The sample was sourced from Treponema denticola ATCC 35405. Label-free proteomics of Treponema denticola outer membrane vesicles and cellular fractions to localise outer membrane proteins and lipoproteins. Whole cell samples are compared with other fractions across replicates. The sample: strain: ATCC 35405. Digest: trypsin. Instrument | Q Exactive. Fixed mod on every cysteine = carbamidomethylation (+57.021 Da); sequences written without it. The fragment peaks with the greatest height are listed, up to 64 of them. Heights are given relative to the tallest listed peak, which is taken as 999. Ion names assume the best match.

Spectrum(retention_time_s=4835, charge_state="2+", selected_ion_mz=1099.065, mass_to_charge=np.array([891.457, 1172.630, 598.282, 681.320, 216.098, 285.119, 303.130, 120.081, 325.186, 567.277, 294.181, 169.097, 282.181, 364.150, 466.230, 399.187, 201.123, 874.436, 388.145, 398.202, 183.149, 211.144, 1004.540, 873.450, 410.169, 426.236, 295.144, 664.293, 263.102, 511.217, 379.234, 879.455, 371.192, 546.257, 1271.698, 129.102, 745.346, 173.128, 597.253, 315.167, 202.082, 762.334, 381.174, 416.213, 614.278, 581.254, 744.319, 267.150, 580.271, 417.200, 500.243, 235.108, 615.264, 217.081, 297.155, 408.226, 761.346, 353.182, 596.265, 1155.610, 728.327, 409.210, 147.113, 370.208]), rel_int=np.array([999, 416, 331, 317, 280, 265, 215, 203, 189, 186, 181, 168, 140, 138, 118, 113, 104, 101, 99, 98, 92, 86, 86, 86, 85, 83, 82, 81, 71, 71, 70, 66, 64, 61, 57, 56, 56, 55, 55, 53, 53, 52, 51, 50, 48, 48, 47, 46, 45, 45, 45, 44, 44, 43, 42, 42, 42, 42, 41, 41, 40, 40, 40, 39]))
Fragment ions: {"147.113": "y1", "294.181": "y2", "409.210": "y3", "466.230": "y4", "567.277": "y5", "681.320": "y6", "891.457": "y8", "1004.540": "y9", "1172.630": "y11", "1271.698": "y12", "216.098": "b2", "303.130": "b3", "416.213": "b4", "129.102": "y1-H2O", "664.293": "y6-NH3", "873.450": "y8-H2O", "874.436": "y8-NH3", "1155.610": "y11-NH3", "285.119": "b3-H2O", "398.202": "b4-H2O", "399.187": "b4-NH3", "614.278": "b6-H2O", "615.264": "b6-NH3", "761.346": "b7-H2O", "762.334": "b7-NH3", "169.097": "internal PA", "173.128": "internal SL-CO", "183.149": "internal IP-CO", "201.123": "internal SL", "202.082": "internal NS", "211.144": "internal IP", "217.081": "internal TD", "235.108": "internal DF-CO", "263.102": "internal DF", "267.150": "internal FF-CO", "282.181": "internal PAI", "295.144": "internal FF", "297.155": "internal NSL-H2O", "315.167": "internal NSL", "325.186": "internal PIN", "364.150": "internal TDF", "379.234": "internal PAIP", "388.145": "internal NTGD", "410.169": "internal DFF", "417.200": "internal SLTD", "426.236": "internal PINT", "511.217": "internal TDFF", "598.282": "internal PINTGD", "120.081": "imm(F)"}
Potential peptides:
* TNSLTDFFVPAIPINTGDFK: 0.99
Chemical formula: C102H153N23O31 | Theoretical neutral mass: 2196.1103 Da | Backbone bonds with an ion: 13 of 19 | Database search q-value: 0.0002 | Protein: prolyl oligopeptidase (TDE_1195, Q73NF8) | Position in protein: 402-421 | Order not shown by the fragments: T1-N2, T5-F8, P10-A11, P13-I14